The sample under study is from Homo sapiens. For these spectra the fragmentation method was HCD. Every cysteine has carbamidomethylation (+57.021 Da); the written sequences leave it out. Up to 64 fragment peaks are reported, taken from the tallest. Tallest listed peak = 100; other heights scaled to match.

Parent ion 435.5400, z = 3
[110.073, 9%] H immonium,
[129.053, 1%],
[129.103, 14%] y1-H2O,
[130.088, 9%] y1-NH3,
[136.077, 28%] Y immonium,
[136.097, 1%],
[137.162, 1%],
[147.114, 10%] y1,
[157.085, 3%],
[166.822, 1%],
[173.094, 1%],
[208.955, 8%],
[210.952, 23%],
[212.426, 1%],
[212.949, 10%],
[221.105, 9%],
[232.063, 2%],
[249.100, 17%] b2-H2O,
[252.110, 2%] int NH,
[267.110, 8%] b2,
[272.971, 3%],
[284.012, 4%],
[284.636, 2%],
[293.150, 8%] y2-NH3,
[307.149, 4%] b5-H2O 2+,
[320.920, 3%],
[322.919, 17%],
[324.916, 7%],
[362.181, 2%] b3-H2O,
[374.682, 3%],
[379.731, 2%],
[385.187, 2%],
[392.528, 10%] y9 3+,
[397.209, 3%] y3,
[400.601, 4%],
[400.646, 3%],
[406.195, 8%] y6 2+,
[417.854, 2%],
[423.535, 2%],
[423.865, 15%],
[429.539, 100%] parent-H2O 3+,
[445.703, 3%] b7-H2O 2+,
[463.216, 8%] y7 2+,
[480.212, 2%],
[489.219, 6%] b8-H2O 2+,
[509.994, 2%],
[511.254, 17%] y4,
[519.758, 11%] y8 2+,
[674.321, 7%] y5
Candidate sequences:
1. EHLNHYNSYK [firm]
Formula: C58H81N17O18
Calculated mass: 1303.5945 Da
Precursor mass error: +2.8 ppm
Explained intensity: 68%
Bonds covered: 8 of 9
Source protein: Leucine-rich repeat-containing protein 4C (LRRC4C, Q9HCJ2)
Protein positions: 593-602
Precursor neutral mass: 1303.598 Da